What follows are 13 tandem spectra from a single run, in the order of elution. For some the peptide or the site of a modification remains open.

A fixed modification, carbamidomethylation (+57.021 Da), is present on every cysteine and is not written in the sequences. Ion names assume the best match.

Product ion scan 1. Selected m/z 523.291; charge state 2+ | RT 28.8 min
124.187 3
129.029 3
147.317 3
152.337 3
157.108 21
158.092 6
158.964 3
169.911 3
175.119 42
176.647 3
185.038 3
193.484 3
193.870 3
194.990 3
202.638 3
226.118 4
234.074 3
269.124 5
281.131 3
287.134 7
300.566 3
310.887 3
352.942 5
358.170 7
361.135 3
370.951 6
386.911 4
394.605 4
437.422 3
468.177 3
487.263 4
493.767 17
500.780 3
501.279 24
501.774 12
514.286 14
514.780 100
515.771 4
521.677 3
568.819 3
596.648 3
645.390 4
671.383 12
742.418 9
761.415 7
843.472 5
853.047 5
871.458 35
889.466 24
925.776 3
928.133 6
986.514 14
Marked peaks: 175.119 [y1], 761.415 [y7], 889.466 [y8], 671.383 [b6], 742.418 [b7], 871.458 [b8], 157.108 [y1-H2O], 158.092 [y1-NH3], 287.134 [y2-NH3], 358.170 [y3-NH3], 843.472 [a8], 514.286 [prec-H2O²⁺], 514.780 [prec-NH3²⁺]
Hits:
#1 RQTLTAAER [85%]
#2 other [15%]
Matched intensity: 61%
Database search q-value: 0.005

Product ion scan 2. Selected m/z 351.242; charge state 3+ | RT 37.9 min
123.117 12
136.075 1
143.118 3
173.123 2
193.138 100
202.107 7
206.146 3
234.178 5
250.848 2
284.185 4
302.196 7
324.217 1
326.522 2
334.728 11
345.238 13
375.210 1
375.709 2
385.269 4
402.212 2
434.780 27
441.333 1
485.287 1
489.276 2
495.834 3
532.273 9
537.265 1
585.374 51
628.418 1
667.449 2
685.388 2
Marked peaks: none made
Hits: unidentified

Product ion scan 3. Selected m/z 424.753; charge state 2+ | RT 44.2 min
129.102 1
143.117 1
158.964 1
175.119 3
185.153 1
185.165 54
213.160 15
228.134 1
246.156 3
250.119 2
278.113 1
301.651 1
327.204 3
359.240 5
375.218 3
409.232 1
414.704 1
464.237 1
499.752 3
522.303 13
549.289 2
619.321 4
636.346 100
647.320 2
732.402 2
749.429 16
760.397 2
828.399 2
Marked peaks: 175.119 [y1], 246.156 [y2], 359.240 [y3], 522.303 [y4], 636.346 [y5], 749.429 [y6], 375.218 [y6²⁺], 213.160 [b2], 327.204 [b3], 619.321 [y5-NH3], 732.402 [y6-NH3], 185.165 [a2], 228.134 [int. IN], 250.119 [int. NY-CO], 278.113 [int. NY]
Hits:
#1 VINYLAR [99%]
Matched intensity: 92%
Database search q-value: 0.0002

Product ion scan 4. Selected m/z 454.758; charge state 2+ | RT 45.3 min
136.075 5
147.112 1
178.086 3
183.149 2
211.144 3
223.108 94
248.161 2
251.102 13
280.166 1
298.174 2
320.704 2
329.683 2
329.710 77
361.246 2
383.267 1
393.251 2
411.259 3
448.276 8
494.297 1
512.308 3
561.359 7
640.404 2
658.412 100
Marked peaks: 147.112 [y1], 248.161 [y2], 361.246 [y3], 448.276 [y4], 561.359 [y5], 658.412 [y6], 329.710 [y6²⁺], 251.102 [b2], 640.404 [y6-H2O], 320.704 [y6-H2O²⁺], 223.108 [a2], 183.149 [int. PL-CO], 211.144 [int. PL], 280.166 [int. PLS-H2O], 298.174 [int. PLS], 411.259 [int. PLSI], 512.308 [int. PLSIT], 136.075 [Imm-Y]
Hits:
#1 SYPLSITK [99%]
Matched intensity: 97%
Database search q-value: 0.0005

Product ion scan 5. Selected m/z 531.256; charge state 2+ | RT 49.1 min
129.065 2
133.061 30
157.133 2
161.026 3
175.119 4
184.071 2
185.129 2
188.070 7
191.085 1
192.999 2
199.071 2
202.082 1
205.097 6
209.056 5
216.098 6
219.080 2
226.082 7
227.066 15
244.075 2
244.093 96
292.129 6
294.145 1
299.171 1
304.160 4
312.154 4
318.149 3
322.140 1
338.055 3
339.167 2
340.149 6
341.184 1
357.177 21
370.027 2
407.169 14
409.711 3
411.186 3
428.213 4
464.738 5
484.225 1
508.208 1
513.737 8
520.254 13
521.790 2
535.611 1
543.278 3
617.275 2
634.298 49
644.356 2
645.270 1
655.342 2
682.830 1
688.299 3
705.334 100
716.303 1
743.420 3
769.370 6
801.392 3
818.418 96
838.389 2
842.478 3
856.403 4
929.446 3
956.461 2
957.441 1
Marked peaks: none made
Hits: none found

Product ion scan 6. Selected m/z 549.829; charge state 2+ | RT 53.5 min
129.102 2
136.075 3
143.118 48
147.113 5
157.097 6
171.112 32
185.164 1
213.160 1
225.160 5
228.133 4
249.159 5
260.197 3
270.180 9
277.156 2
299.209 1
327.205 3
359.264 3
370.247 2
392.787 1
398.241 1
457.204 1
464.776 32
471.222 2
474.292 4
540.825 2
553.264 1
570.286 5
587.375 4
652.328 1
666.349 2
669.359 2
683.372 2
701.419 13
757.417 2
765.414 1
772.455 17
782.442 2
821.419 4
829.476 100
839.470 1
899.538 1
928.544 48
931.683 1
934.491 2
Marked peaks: 147.113 [y1], 260.197 [y2], 359.264 [y3], 474.292 [y4], 587.375 [y5], 701.419 [y6], 772.455 [y7], 829.476 [y8], 928.544 [y9], 464.776 [y9²⁺], 171.112 [b2], 270.180 [b3], 327.205 [b4], 398.241 [b5], 129.102 [y1-H2O], 143.118 [a2], 299.209 [a4], 370.247 [a5], 540.825 [prec-H2O²⁺], 157.097 [int. VG], 185.164 [int. IV-CO], 213.160 [int. IV], 228.133 [int. NL]
Hits:
#1 GIVGANLDVIK [99%]
Matched intensity: 88%
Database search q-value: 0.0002

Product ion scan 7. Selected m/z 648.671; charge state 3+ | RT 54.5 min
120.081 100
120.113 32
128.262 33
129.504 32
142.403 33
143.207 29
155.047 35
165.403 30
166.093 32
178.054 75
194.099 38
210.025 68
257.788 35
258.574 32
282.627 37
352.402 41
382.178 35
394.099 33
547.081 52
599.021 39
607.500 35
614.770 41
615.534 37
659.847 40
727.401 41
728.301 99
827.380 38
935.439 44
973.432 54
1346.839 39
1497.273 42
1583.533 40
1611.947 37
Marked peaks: none made
Hits: unassigned

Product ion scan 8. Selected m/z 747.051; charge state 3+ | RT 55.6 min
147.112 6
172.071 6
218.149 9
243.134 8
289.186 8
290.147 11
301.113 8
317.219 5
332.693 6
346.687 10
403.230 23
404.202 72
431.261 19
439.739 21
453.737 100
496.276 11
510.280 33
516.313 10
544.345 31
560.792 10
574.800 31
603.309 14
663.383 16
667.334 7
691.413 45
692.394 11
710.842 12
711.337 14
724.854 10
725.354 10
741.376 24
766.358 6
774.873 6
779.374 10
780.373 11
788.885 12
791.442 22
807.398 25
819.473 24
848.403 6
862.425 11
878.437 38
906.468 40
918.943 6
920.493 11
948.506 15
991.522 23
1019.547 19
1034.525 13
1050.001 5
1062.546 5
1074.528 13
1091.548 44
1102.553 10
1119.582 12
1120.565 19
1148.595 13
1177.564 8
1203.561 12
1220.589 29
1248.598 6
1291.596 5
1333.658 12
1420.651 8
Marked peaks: none made
Hits: unidentified

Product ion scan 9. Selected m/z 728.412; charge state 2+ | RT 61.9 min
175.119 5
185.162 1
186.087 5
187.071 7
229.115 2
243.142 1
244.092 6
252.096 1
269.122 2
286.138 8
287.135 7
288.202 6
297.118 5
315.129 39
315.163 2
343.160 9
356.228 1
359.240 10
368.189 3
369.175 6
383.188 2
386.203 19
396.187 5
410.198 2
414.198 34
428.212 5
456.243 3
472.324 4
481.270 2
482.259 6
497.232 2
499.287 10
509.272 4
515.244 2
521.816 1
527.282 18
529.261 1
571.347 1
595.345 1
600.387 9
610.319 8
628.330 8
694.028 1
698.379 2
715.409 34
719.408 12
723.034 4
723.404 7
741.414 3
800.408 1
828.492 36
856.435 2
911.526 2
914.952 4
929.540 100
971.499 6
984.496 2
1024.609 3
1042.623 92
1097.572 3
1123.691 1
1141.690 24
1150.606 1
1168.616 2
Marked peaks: 175.119 [y1], 288.202 [y2], 359.240 [y3], 472.324 [y4], 600.387 [y5], 715.409 [y6], 828.492 [y7], 929.540 [y8], 1042.623 [y9], 521.816 [y9²⁺], 1141.690 [y10], 571.347 [y10²⁺], 186.087 [b3], 315.129 [b4], 414.198 [b5], 527.282 [b6], 628.330 [b7], 741.414 [b8], 856.435 [b9], 984.496 [b10], 1097.572 [b11], 1168.616 [b12], 698.379 [y6-NH3], 911.526 [y8-H2O], 1024.609 [y9-H2O], 1123.691 [y10-H2O], 297.118 [b4-H2O], 396.187 [b5-H2O], 509.272 [b6-H2O], 610.319 [b7-H2O], 723.404 [b8-H2O], 1150.606 [b12-H2O], 287.135 [a4], 386.203 [a5], 499.287 [a6], 719.408 [prec-H2O²⁺], 187.071 [int. GE], 244.092 [int. DQ], 286.138 [int. GEV], 343.160 [int. GGEV], 428.212 [int. DQLA]
Hits:
#1 AGGEVLTLDQLALR [99%]
Matched intensity: 91%
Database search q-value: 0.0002

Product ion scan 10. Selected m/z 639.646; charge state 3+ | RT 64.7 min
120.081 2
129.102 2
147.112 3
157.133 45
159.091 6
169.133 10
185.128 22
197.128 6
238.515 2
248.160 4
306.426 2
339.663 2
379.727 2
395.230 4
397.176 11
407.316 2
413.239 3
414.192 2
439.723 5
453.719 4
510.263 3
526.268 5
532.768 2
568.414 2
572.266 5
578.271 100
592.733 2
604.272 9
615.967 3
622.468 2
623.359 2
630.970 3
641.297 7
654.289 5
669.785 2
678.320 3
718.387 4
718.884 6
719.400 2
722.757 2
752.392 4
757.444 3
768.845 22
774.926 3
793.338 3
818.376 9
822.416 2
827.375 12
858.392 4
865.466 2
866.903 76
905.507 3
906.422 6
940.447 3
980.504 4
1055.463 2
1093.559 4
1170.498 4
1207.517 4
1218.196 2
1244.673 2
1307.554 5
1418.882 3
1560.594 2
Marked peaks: 147.112 [y1], 248.160 [y2], 395.230 [y3], 526.268 [y4], 641.297 [y5], 827.375 [y6], 414.192 [y6²⁺], 654.289 [y10²⁺], 768.845 [y12²⁺], 818.376 [y13²⁺], 866.903 [y14²⁺], 578.271 [y14³⁺], 615.967 [y15³⁺], 185.128 [b2], 129.102 [y1-H2O], 858.392 [y14-NH3²⁺], 157.133 [a2], 169.133 [int. PV-CO], 197.128 [int. PV], 678.320 [int. PVTQHD], 120.081 [Imm-F], 159.091 [Imm-W]
Hits:
#1 ALPVTQHDDIWDMFTK [99%]
Matched intensity: 72%
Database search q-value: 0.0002

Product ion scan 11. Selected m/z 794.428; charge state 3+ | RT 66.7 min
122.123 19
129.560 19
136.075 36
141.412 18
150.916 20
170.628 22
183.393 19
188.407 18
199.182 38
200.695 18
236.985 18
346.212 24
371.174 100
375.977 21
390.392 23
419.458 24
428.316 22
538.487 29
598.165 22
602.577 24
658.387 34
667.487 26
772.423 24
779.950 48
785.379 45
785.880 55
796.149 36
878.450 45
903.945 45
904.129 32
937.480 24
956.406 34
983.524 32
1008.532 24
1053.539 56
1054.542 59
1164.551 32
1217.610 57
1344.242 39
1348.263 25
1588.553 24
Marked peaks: none made
Hits: not identified

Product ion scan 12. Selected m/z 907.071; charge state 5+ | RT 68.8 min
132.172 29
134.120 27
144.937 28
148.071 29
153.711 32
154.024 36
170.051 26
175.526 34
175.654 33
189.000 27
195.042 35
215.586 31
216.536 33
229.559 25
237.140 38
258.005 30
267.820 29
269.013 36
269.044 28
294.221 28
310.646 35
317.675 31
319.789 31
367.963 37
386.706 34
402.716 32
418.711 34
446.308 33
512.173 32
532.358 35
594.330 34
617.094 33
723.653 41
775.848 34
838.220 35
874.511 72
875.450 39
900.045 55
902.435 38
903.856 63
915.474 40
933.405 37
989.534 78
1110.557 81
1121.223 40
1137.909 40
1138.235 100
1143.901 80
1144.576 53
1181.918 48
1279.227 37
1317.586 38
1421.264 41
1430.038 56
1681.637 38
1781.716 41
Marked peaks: none made
Hits: not identified

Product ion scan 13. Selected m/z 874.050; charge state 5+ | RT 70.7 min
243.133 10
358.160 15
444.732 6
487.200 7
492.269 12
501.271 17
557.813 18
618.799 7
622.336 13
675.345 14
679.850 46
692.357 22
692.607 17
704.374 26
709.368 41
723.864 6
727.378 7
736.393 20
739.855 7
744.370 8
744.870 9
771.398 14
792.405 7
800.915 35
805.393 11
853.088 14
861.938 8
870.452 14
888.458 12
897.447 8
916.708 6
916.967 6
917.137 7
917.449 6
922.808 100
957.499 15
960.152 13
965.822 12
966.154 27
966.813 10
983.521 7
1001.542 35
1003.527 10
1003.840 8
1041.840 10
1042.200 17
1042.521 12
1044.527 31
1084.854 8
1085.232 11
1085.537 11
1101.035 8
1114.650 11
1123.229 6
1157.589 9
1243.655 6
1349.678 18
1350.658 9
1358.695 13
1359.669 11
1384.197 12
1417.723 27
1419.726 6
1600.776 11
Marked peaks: 771.398 [y7], 870.452 [y8], 957.499 [y9], 1044.527 [y10], 1417.723 [y13], 709.368 [y13²⁺], 917.449 [y17²⁺], 922.808 [y25³⁺], 965.822 [y26³⁺], 1003.527 [y27³⁺], 1084.854 [y29³⁺], 704.374 [b6], 888.458 [b8], 444.732 [b8²⁺], 1001.542 [b9], 501.271 [b9²⁺], 557.813 [b10²⁺], 1243.655 [b11], 622.336 [b11²⁺], 1358.695 [b12], 679.850 [b12²⁺], 736.393 [b13²⁺], 800.915 [b14²⁺], 983.521 [b9-H2O], 492.269 [b9-H2O²⁺], 727.378 [b13-H2O²⁺], 792.405 [b14-NH3²⁺], 243.133 [int. LE], 358.160 [int. LED], 487.200 [int. EDLE], 966.154 [y26³⁺ isotope]
Hits:
#1 LPHDLQPSILEDLEPLGWIHTQSSELPYLSSVDVTTHAK [90%]
Matched intensity: 64%
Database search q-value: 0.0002

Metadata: The biological material was derived from Schizosaccharomyces pombe. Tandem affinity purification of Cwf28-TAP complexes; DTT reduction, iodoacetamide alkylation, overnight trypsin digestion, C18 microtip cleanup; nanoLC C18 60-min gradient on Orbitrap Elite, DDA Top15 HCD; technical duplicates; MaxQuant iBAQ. Sample details: strain: h- cwf28-TAP::KanMX4; genotype: Cwf28 C-terminally TAP-tagged; material: tandem affinity purification eluate from cells; treatment: bait: Cwf28-TAP; medium: YE + 5S, 32 °C; extract: tandem affinity purification, tryptic digest. Proteolysis: trypsin. Spectra were recorded on LTQ Orbitrap Elite using HCD fragmentation.